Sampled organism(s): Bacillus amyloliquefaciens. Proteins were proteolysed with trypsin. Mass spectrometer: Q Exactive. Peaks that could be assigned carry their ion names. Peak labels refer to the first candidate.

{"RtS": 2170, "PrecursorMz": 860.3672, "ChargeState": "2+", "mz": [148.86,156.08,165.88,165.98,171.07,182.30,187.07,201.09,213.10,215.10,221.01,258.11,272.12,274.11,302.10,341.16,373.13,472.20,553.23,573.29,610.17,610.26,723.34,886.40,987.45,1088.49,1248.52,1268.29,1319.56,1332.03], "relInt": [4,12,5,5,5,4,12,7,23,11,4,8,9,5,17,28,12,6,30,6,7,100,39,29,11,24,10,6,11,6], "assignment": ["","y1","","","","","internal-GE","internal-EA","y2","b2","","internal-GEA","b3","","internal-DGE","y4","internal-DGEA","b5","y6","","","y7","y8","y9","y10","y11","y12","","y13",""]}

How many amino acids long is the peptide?
It contains 17 residues.

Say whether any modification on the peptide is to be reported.
Yes, it bears carbamidomethylation on C6.

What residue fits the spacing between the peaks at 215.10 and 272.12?
The peaks are 57.02 apart, matching glycine (G) with residue mass 57.02.

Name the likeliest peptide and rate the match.
1. VDGEAC(+57.02)TTYIGPDGAGH | 99%

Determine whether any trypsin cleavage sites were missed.
No missed sites.

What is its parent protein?
6-phosphogluconate dehydrogenase, decarboxylating (BKP66_13560, A0A9Q3LFR3), residues 163 to 179 (not unique: other genes encoding it, 1).